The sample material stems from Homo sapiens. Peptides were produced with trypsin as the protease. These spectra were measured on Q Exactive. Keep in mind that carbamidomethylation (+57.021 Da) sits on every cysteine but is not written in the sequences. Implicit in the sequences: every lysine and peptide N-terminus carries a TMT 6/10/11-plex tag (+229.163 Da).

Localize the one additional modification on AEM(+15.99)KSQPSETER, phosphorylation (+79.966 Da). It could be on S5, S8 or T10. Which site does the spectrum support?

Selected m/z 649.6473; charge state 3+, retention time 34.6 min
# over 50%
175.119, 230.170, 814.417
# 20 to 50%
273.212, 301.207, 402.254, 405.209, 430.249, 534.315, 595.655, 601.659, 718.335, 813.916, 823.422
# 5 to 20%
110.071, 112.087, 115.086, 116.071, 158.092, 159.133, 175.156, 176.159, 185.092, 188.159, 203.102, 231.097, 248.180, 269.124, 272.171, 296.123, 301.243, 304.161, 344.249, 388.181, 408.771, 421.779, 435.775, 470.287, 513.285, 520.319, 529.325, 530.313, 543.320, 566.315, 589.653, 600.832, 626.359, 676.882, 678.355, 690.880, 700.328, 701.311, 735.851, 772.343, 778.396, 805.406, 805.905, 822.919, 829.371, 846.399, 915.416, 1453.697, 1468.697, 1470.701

Evidence: y6+ at 718.335 and y7+ at 846.399. Fits S5. Does not fit S8. The evidence from y3+ at 405.209, y6+ at 718.335 and y7+ at 846.399 fits S5 and not T10. The modification is on S5: AEM(+15.99)KS(+79.97)QPSETER.

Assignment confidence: confident, 99%
What each peak is: 112.087 [imm(R-NH3)] | 158.092 [y1-NH3+] | 175.119 [y1+] | 230.170 [tag ion] | 273.212 [a1+] | 301.207 [b1+] | 304.161 [y2+] | 388.181 [y3-NH3+] | 402.254 [a2+] | 405.209 [y3+] | 430.249 [b2+] | 513.285 [b3-CH4SO+] | 566.315 [b6-H3PO4++] | 700.328 [y6-H2O+] | 701.311 [y6-NH3+] | 718.335 [y6+] | 829.371 [y7-NH3+] | 846.399 [y7+] | 915.416 [y8-H3PO4+]